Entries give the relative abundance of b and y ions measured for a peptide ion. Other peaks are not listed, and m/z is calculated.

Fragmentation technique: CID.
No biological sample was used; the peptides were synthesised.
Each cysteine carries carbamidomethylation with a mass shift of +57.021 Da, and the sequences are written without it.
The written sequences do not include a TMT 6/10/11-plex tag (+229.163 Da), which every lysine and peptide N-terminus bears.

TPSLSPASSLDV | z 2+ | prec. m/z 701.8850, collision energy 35
(233.1132,32) <y2>,
(331.2179,556) <b1>,
(346.1973,48) <y3>,
(428.2707,16) <b2>,
(433.2293,63) <y4>,
(515.3027,79) <b3>,
(520.2613,302) <y5>,
(591.2985,95) <y6>,
(628.3867,762) <b4>,
(715.4188,1000) <b5>,
(775.3832,349) <y8>,
(812.4716,175) <b6>,
(883.5087,270) <b7>,
(888.4673,32) <y9>,
(970.5406,238) <b8>,
(975.4993,48) <y10>,
(1057.5728,95) <b9>,
(1072.5521,428) <y11>,
(1170.6567,63) <b10>,
(1285.6837,48) <b11>

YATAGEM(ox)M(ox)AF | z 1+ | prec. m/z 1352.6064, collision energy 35
(393.2336,50) <b1>,
(464.2707,150) <b2>,
(531.1942,20) <y4>,
(565.3184,260) <b3>,
(636.3555,390) <b4>,
(660.2368,20) <y5>,
(693.3769,190) <b5>,
(717.2582,10) <y6>,
(788.2953,40) <y7>,
(822.4195,1000) <b6>,
(889.3430,80) <y8>,
(960.3801,100) <y9>,
(969.4549,360) <b7>,
(1116.4904,250) <b8>,
(1187.5275,610) <b9>

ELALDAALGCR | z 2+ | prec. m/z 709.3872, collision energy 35
(359.2128,210) <b1>,
(392.1711,30) <y3>,
(472.2969,150) <b2>,
(473.7424,30) <y9^2>,
(505.2551,40) <y4>,
(530.2844,50) <y10^2>,
(543.3340,430) <b3>,
(576.2922,40) <y5>,
(647.3293,1000) <y6>,
(656.4180,120) <b4>,
(762.3563,120) <y7>,
(771.4450,910) <b5>,
(842.4821,110) <b6>,
(875.4404,150) <y8>,
(913.5192,210) <b7>,
(946.4775,200) <y9>,
(1026.6033,110) <b8>,
(1059.5615,210) <y10>,
(1083.6248,40) <b9>,
(1243.6554,30) <b10>

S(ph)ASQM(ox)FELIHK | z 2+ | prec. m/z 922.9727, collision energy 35
(376.2757,630) <y1>,
(397.1686,160) <b1>,
(468.2057,40) <b2>,
(513.3347,1000) <y2>,
(555.2377,90) <b3>,
(626.4187,400) <y3>,
(645.8575,30) <y8^2>,
(683.2963,80) <b4>,
(689.3735,30) <y9^2>,
(724.8921,40) <y10^2>,
(735.3385,490) <b10^2>,
(739.5027,450) <y4>,
(868.5453,250) <y5>,
(977.4001,120) <b6>,
(1015.6138,270) <y6>,
(1106.4427,220) <b7>,
(1162.6492,210) <y7>,
(1219.5267,140) <b8>,
(1290.7078,110) <y8>,
(1332.6108,400) <b9>,
(1377.7397,130) <y9>,
(1448.7769,200) <y10>,
(1469.6697,150) <b10>

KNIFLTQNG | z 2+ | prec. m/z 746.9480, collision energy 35
(318.1408,20) <y3>,
(419.1885,40) <y4>,
(481.3154,460) <b4^2>,
(532.2725,30) <y5>,
(537.8574,660) <b5^2>,
(587.4281,160) <b1>,
(588.3813,390) <b6^2>,
(652.4105,1000) <b7^2>,
(679.3409,70) <y6>,
(701.4710,190) <b2>,
(709.4320,770) <b8^2>,
(792.4250,20) <y7>,
(814.5551,180) <b3>,
(961.6235,250) <b4>,
(1074.7075,340) <b5>,
(1175.7552,170) <b6>,
(1303.8138,30) <b7>